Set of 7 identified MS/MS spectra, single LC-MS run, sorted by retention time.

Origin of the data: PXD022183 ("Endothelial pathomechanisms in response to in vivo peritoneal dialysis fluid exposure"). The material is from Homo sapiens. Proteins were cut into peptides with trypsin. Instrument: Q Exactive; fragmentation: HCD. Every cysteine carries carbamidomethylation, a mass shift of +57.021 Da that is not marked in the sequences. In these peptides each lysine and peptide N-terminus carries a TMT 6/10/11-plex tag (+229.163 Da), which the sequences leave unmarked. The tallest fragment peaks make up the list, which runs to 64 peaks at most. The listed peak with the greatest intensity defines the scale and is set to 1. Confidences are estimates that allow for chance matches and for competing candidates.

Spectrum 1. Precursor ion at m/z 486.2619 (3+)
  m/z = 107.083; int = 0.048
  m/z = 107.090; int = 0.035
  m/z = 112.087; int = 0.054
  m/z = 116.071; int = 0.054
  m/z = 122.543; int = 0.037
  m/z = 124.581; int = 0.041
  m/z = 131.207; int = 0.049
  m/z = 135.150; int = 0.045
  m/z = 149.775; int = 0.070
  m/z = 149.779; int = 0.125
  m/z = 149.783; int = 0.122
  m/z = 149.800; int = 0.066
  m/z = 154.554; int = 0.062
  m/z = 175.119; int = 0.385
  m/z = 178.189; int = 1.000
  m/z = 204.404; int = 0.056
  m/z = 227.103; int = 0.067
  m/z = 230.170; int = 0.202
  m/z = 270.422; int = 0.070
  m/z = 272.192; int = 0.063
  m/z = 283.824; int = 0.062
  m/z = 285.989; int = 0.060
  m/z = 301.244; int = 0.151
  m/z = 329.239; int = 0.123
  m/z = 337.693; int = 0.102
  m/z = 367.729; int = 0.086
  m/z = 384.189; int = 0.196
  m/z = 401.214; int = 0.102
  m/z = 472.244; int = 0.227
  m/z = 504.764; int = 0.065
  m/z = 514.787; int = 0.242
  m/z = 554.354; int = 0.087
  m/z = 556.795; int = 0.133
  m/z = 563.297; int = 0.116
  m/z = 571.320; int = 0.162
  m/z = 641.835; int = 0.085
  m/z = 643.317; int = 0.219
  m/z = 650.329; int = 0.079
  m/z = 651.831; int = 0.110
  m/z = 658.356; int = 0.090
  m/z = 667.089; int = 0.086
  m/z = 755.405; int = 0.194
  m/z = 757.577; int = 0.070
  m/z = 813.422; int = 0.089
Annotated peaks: 175.119 is y1 | 401.214 is y3 | 571.320 is y5 | 658.356 is y6 | 755.405 is y7 | 556.795 is y10(2+) | 472.244 is b7(2+) | 641.835 is b10(2+) | 384.189 is y3-17 | 504.764 is y9-17(2+) | 112.087 is imm. R-17 | 230.170 is whole tag
Shortlist:
#1 DSNRPSGIPER	95%
Calculated mass: 1455.7633 Da
Neutral mass: 1455.764 Da
Order not fixed by the main ion series: S2-R4, P9-E10

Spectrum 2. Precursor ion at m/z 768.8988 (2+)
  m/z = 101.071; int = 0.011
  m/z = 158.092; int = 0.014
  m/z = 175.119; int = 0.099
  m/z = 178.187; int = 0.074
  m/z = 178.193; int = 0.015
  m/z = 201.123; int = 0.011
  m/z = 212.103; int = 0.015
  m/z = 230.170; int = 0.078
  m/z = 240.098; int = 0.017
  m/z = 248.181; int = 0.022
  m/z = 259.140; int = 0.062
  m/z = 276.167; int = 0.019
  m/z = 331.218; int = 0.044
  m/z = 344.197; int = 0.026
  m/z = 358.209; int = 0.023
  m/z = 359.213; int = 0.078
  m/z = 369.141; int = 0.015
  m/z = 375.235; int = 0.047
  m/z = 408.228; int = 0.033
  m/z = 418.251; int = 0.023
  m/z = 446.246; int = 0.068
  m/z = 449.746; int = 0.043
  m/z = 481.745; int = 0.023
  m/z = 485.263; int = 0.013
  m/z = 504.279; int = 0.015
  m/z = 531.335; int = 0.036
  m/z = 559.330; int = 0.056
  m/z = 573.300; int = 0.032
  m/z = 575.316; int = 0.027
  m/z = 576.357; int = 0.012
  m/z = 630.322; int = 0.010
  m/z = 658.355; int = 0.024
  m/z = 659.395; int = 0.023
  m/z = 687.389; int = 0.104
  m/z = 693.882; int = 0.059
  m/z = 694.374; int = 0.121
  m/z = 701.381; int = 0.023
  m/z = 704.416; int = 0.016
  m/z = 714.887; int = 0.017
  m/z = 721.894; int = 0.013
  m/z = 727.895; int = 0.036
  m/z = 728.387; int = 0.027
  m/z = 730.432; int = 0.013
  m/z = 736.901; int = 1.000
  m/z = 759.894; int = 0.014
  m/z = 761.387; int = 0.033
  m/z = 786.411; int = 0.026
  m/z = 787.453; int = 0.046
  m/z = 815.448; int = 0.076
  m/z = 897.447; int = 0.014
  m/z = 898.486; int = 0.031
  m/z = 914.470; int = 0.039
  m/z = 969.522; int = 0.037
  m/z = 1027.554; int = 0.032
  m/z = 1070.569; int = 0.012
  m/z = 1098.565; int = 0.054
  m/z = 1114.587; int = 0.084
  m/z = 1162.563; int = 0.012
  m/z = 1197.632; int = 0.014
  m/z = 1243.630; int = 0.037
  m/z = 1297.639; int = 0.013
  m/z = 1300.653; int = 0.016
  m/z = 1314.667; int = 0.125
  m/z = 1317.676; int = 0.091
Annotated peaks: 175.119 is y1 | 276.167 is y2 | 375.235 is y3 | 504.279 is y4 | 575.316 is y5 | 359.213 is b1 | 446.246 is b2 | 559.330 is b3 | 687.389 is b4 | 815.448 is b5 | 1162.563 is b8 | 158.092 is y1-17 | 259.140 is y2-17 | 358.209 is y3-17 | 658.355 is y6-64 | 786.411 is y7-64 | 914.470 is y8-64 | 1027.554 is y9-64 | 1114.587 is y10-64 | 898.486 is b6-64 | 969.522 is b7-64 | 1098.565 is b8-64 | 1197.632 is b9-64 | 1243.630 is b9-18 | 331.218 is a1 | 418.251 is a2 | 531.335 is a3 | 659.395 is a4 | 787.453 is a5 | 736.901 is precursor-64(2+) | 759.894 is precursor-18(2+) | 101.071 is imm. Q | 230.170 is whole tag
Shortlist:
#1 ESLQQM(ox)AEVTR	99%
Calculated mass: 1535.7816 Da
Protein: Glucosidase 2 subunit beta (PRKCSH, P14314)
Neutral mass: 1535.783 Da
Order not fixed by the main ion series: none

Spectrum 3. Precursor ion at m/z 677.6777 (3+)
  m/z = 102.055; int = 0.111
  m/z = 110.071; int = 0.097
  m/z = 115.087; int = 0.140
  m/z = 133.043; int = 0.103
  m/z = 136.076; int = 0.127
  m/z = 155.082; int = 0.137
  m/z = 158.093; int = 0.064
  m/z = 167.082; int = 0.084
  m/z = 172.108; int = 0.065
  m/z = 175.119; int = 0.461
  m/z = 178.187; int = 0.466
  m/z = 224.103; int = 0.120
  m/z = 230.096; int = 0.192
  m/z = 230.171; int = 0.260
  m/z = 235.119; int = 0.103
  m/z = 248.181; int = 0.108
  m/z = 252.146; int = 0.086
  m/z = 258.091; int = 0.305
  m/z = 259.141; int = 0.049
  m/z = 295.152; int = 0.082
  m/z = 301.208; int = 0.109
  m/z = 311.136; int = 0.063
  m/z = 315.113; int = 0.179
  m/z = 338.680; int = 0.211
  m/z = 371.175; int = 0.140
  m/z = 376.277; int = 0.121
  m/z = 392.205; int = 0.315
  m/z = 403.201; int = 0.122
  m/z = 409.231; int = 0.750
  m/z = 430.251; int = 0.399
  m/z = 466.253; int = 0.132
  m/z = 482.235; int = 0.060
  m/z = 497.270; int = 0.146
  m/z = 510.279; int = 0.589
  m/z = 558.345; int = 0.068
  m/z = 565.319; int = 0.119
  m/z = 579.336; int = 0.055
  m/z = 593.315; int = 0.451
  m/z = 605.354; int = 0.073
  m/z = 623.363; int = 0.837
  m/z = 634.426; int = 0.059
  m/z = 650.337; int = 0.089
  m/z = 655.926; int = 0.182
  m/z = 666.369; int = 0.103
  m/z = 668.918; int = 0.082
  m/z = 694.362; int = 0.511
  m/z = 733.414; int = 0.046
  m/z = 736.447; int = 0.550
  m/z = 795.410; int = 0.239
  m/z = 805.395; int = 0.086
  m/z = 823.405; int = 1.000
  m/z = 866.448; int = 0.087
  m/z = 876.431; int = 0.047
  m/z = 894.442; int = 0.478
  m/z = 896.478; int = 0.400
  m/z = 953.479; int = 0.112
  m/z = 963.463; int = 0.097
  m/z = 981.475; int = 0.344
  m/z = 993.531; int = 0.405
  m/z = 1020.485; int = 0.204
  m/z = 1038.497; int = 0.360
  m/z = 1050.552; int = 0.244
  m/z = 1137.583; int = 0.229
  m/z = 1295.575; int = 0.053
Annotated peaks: 175.119 is y1 | 409.231 is y3 | 510.279 is y4 | 623.363 is y5 | 736.447 is y6 | 896.478 is y7 | 993.531 is y8 | 497.270 is y8(2+) | 1050.552 is y9 | 1137.583 is y10 | 301.208 is b1 | 430.251 is b2 | 593.315 is b3 | 694.362 is b4 | 823.405 is b5 | 894.442 is b6 | 981.475 is b7 | 1038.497 is b8 | 1295.575 is b10 | 158.093 is y1-17 | 295.152 is y2-17 | 392.205 is y3-17 | 605.354 is y5-18 | 805.395 is b5-18 | 876.431 is b6-18 | 963.463 is b7-18 | 1020.485 is b8-18 | 565.319 is a3 | 666.369 is a4 | 795.410 is a5 | 866.448 is a6 | 953.479 is a7 | 155.082 is int. GP | 230.096 is int. PC-28 | 235.119 is int. PH | 258.091 is int. PC | 315.113 is int. GPC | 371.175 is int. PCI | 102.055 is imm. E | 110.071 is imm. H | 133.043 is imm. C(cam) | 136.076 is imm. Y | 230.171 is whole tag
Shortlist:
#1 AEYTEASGPCILTPHR	99%
Calculated mass: 2030.0094 Da
Protein: 2-aminoethanethiol dioxygenase (ADO, Q96SZ5)
Neutral mass: 2030.011 Da
Order not fixed by the main ion series: P14-H15

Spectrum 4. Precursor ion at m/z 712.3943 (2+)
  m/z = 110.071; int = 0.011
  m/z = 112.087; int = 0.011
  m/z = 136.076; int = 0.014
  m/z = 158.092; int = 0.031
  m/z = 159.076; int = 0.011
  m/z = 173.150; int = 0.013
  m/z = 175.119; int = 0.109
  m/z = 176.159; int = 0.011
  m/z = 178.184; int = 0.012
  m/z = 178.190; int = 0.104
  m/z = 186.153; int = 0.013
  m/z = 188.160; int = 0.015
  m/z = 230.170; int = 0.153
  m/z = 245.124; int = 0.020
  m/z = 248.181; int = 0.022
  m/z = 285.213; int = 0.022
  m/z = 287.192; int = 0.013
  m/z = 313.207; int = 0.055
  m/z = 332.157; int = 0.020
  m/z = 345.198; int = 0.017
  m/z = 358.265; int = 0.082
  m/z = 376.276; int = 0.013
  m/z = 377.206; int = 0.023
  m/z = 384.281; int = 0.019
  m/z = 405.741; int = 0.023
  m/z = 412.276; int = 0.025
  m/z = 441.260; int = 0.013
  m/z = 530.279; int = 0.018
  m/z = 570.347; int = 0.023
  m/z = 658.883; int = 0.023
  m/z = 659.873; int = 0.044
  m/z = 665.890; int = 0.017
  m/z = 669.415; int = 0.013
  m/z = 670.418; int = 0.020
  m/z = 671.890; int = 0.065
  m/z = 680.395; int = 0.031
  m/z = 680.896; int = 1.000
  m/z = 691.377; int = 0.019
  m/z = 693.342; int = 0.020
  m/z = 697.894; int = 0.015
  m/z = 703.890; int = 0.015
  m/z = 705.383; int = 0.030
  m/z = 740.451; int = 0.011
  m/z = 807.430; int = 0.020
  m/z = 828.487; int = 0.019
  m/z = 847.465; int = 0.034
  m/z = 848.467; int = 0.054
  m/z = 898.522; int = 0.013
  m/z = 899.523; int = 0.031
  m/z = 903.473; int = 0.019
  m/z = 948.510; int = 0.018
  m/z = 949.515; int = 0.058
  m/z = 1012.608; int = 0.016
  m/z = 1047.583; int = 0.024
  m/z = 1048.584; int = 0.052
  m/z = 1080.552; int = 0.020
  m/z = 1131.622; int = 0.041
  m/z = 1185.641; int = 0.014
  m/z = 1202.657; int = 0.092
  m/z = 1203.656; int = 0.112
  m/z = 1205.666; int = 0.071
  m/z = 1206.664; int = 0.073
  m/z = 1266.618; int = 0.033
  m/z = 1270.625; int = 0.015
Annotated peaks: 175.119 is y1 | 691.377 is y7 | 847.465 is y9 | 948.510 is y10 | 1047.583 is y11 | 377.206 is b1 | 158.092 is y1-17 | 245.124 is y2-17 | 332.157 is y3-17 | 412.276 is b2-64 | 570.347 is b4-64 | 669.415 is b5-64 | 740.451 is b6-64 | 898.522 is b8-64 | 680.395 is precursor-64(2+) | 703.890 is precursor-17(2+) | 112.087 is imm. R-17 | 230.170 is whole tag
Shortlist:
#1 M(ox)VTGVASALSSR	90%
Calculated mass: 1422.7704 Da
Protein: Hemoglobin subunit gamma-2 (HBG2, P69892)
Neutral mass: 1422.774 Da
Order not fixed by the main ion series: G4-V5, A6-S11

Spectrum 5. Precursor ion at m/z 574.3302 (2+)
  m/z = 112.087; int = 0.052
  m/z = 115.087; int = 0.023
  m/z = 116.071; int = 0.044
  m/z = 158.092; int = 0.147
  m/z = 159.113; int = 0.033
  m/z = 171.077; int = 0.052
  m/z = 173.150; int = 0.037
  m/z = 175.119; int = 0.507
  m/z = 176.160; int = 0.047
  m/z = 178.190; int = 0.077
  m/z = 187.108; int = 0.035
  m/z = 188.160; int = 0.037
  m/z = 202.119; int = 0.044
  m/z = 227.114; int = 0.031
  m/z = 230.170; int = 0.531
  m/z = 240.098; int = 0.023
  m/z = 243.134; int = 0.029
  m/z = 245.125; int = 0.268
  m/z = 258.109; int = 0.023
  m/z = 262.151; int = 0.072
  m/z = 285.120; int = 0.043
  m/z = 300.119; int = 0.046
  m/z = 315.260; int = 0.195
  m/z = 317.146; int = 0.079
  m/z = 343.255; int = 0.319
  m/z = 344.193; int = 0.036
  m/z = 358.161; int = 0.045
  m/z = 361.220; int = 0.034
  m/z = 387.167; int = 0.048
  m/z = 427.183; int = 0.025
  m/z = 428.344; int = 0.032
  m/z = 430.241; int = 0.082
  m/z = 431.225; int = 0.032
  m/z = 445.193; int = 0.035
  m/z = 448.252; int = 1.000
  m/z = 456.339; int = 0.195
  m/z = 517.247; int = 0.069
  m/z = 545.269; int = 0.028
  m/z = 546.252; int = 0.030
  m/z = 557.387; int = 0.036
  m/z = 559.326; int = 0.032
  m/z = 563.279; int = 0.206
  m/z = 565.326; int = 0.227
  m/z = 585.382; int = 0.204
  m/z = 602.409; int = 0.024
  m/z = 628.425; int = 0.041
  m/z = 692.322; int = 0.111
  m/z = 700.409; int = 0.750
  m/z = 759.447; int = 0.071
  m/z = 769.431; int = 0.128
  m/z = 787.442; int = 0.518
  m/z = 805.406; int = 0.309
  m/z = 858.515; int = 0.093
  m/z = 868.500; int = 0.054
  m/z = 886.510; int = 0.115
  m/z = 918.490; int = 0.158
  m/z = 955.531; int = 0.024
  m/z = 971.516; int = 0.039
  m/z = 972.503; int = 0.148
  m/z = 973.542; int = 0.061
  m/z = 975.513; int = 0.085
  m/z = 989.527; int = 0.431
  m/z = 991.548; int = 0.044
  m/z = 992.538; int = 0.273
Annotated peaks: 175.119 is y1 | 262.151 is y2 | 361.220 is y3 | 448.252 is y4 | 563.279 is y5 | 692.322 is y6 | 805.406 is y7 | 343.255 is b1 | 456.339 is b2 | 585.382 is b3 | 700.409 is b4 | 787.442 is b5 | 886.510 is b6 | 973.542 is b7 | 158.092 is y1-17 | 245.125 is y2-17 | 344.193 is y3-17 | 430.241 is y4-18 | 431.225 is y4-17 | 545.269 is y5-18 | 546.252 is y5-17 | 769.431 is b5-18 | 868.500 is b6-18 | 955.531 is b7-18 | 315.260 is a1 | 428.344 is a2 | 557.387 is a3 | 759.447 is a5 | 858.515 is a6 | 565.326 is precursor-18(2+) | 159.113 is int. SV-28 | 187.108 is int. SV | 243.134 is int. LE | 358.161 is int. LED | 445.193 is int. LEDS | 112.087 is imm. R-17 | 230.170 is whole tag
Shortlist:
#1 LLEDSVSR	99%
Calculated mass: 1146.6447 Da
Protein: Paralemmin-1 (PALM, O75781)
Neutral mass: 1146.646 Da
Order not fixed by the main ion series: none

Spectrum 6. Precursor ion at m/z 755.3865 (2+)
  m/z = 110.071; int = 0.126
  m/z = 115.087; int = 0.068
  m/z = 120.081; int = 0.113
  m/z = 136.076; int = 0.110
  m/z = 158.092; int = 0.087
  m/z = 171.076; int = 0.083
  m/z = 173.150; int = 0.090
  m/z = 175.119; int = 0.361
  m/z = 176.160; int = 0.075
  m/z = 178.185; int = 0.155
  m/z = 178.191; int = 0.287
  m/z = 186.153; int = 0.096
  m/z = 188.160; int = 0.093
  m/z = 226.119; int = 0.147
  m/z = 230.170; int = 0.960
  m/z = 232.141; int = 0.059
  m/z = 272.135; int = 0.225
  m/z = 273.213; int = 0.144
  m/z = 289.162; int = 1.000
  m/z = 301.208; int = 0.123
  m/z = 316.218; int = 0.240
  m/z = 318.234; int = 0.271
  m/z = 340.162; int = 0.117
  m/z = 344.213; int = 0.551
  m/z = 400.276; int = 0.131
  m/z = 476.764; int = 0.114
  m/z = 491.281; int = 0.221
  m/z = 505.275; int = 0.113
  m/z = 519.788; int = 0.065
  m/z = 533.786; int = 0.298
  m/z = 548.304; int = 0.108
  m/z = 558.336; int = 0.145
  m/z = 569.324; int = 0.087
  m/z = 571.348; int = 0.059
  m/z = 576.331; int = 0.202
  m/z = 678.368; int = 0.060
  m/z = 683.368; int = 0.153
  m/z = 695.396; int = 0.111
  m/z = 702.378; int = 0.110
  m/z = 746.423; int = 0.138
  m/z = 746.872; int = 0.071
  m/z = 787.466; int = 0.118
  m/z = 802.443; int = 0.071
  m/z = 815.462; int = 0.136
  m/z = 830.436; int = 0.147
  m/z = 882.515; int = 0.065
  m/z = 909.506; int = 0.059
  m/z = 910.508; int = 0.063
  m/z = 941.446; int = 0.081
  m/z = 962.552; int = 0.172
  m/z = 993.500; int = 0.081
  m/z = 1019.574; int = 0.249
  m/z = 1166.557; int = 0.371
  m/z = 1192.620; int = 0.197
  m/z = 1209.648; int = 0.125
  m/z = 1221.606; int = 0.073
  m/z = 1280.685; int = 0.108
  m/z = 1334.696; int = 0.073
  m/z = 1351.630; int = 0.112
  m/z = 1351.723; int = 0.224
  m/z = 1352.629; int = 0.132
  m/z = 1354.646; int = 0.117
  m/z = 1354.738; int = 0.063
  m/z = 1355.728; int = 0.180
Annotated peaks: 175.119 is y1 | 289.162 is y2 | 941.446 is y7 | 1166.557 is y9 | 344.213 is b1 | 569.324 is b3 | 683.368 is b4 | 830.436 is b5 | 993.500 is b6 | 1221.606 is b8 | 158.092 is y1-17 | 272.135 is y2-17 | 316.218 is a1 | 802.443 is a5 | 746.872 is precursor-17(2+) | 340.162 is int. PQN | 120.081 is imm. F | 136.076 is imm. Y | 230.170 is whole tag
Shortlist:
#1 NPQNFYLDNR	99%
Calculated mass: 1508.7575 Da
Protein: Amyloid beta A4 precursor protein-binding family B member 1-interacting protein (APBB1IP, Q7Z5R6)
Neutral mass: 1508.758 Da
Order not fixed by the main ion series: P2-Q3, L7-D8

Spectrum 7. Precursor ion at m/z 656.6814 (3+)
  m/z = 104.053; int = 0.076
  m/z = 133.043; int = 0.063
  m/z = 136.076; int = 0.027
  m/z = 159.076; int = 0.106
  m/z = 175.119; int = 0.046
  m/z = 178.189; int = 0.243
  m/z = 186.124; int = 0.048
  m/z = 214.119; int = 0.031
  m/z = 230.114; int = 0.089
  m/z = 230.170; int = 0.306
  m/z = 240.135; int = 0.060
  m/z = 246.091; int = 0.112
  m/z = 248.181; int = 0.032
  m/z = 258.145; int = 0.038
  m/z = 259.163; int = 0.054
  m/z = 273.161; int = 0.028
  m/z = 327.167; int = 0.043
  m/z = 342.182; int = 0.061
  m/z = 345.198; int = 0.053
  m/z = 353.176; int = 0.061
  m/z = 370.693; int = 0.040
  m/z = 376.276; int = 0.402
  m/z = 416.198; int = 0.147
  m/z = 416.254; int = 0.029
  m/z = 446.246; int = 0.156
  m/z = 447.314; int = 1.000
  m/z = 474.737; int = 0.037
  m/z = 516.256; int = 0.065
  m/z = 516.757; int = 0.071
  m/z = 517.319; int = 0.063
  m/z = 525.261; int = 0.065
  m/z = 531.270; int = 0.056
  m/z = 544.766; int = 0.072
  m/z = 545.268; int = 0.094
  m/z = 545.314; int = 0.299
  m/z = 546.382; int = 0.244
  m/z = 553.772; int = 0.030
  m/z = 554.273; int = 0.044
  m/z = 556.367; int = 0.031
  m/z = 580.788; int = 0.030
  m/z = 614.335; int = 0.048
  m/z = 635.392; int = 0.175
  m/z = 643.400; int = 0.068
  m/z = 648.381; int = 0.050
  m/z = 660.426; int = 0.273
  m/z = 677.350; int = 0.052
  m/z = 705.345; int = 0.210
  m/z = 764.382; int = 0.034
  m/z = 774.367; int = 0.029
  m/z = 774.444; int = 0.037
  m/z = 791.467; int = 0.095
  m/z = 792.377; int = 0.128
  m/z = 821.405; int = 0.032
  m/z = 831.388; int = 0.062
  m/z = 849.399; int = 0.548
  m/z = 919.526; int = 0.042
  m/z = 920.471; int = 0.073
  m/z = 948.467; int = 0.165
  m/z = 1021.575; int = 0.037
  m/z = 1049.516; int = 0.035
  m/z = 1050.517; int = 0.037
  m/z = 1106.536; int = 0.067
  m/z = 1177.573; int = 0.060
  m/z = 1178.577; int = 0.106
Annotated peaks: 376.276 is y1 | 447.314 is y2 | 546.382 is y3 | 660.426 is y4 | 791.467 is y5 | 919.526 is y7 | 345.198 is b1 | 446.246 is b2 | 545.314 is b3 | 705.345 is b4 | 792.377 is b5 | 849.399 is b6 | 948.467 is b7 | 1049.516 is b8 | 1106.536 is b9 | 1177.573 is b10 | 643.400 is y4-17 | 774.444 is y5-17 | 774.367 is b5-18 | 831.388 is b6-18 | 517.319 is a3 | 677.350 is a4 | 764.382 is a5 | 821.405 is a6 | 920.471 is a7 | 159.076 is int. TG | 186.124 is int. NV-28 | 214.119 is int. NV | 230.114 is int. TGA | 240.135 is int. GVT-18 | 246.091 is int. MN | 258.145 is int. GVT | 416.198 is int. AMNV | 104.053 is imm. M | 133.043 is imm. C(cam) | 230.170 is whole tag | 1050.517 is b8 isotope
Shortlist:
#1 DTVCSGVTGAMNVAK	99%
Calculated mass: 1967.0222 Da
Protein: Perilipin-4 (PLIN4, Q96Q06)
Neutral mass: 1967.022 Da
Order not fixed by the main ion series: none